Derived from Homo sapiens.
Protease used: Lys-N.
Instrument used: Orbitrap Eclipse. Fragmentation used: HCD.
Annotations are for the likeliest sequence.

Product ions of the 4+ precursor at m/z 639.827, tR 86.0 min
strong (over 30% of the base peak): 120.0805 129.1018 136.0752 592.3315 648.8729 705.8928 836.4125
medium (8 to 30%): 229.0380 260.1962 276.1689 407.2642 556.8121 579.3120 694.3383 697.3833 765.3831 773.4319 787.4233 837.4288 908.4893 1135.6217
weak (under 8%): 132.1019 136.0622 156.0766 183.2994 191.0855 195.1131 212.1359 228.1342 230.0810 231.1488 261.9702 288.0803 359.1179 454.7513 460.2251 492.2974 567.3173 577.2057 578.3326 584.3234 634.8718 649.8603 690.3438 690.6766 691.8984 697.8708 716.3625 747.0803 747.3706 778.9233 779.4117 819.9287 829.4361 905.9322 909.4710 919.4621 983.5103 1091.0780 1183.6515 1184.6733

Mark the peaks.
136.0752 = imm Y, 705.8928 = b12(2+), 592.3315 = b10(2+), 836.4125 = y8, 120.0805 = imm F, 648.8729 = b11(2+), 787.4233 = b13(2+), 765.3831 = y7, 694.3383 = y6, 276.1689 = b2, 556.8121 = b9(2+), 260.1962 = y2, 579.3120 = y5, 407.2642 = y3, 697.3833 = b12-NH3(2+), 132.1019 = y1, 288.0803 = internal DGD, 690.6766 = y18(3+), 1183.6515 = b10, 359.1179 = internal ADGD, 228.1342 = internal LN, 747.3706 = y7-H2O

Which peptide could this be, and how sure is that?
KFPNRLNLEAINYM(+15.99)AADGDFKI (firm, 99%)